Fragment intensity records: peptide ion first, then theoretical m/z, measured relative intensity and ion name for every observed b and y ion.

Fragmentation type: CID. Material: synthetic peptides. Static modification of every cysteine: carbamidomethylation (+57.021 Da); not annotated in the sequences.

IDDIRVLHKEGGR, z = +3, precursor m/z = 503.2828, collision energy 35
175.119; 6 "y1"
229.118; 4 "b2"
273.653; 17 "y5++"
289.162; 22 "y3"
342.183; 14 "y6++"
344.145; 12 "b3"
356.703; 2 "b6++"
398.725; 3 "y7++"
413.245; 1 "b7++"
418.204; 59 "y4"
448.259; 4 "y8++"
457.229; 2 "b4"
481.775; 19 "b8++"
526.310; 7 "y9++"
546.299; 100 "y5"
582.852; 42 "y10++"
610.343; 12 "b10++"
613.330; 4 "b5"
640.365; 34 "y11++"
667.365; 3 "b12++"
683.358; 12 "y6"
697.879; 52 "y12++"
712.399; 8 "b6"
825.483; 20 "b7"
962.542; 16 "b8"

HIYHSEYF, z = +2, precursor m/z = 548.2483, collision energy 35
166.086; 6 "y1"
251.150; 6 "b2"
276.140; 1 "b4++"
319.656; 2 "b5++"
329.150; 18 "y2"
341.645; 1 "y5++"
384.177; 30 "b6++"
414.214; 3 "b3"
423.177; 3 "y6++"
458.192; 5 "y3"
465.709; 100 "b7++"
479.719; 1 "y7++"
638.305; 2 "b5"
682.283; 2 "y5"
767.347; 24 "b6"
845.346; 6 "y6"
930.410; 12 "b7"
958.430; 2 "y7"

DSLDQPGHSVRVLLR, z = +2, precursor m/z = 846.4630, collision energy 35
490.312; 1 "y8++"
500.355; 1 "y4"
518.822; 2 "y9++"
559.236; 1 "b5"
567.349; 8 "y10++"
631.378; 100 "y11++"
688.891; 2 "y12++"
702.865; 1 "b13++"
745.434; 2 "y13++"
759.407; 2 "b14++"
788.950; 80 "y14++"
1517.807; 4 "b14"

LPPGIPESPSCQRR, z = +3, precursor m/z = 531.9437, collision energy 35
211.144; 5 "b2"
445.717; 3 "y7++"
478.302; 2 "b5"
558.764; 4 "y9++"
643.817; 2 "y11++"
692.344; 100 "y12++"
740.870; 1 "y13++"

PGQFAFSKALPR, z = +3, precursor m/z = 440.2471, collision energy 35
155.081; 5 "b2"
175.119; 2 "y1"
272.172; 13 "y2"
283.140; 13 "b3"
292.698; 7 "y5++"
336.214; 10 "y6++"
385.256; 16 "y3"
409.748; 14 "y7++"
430.208; 6 "b4"
445.266; 4 "y8++"
456.293; 67 "y4"
467.743; 4 "b9++"
501.246; 12 "b5"
518.801; 31 "y9++"
524.285; 2 "b10++"
582.830; 51 "y10++"
584.388; 12 "y5"
611.341; 100 "y11++"
648.314; 8 "b6"
671.420; 12 "y6"
735.346; 4 "b7"
818.488; 5 "y7"
863.441; 2 "b8"
889.525; 3 "y8"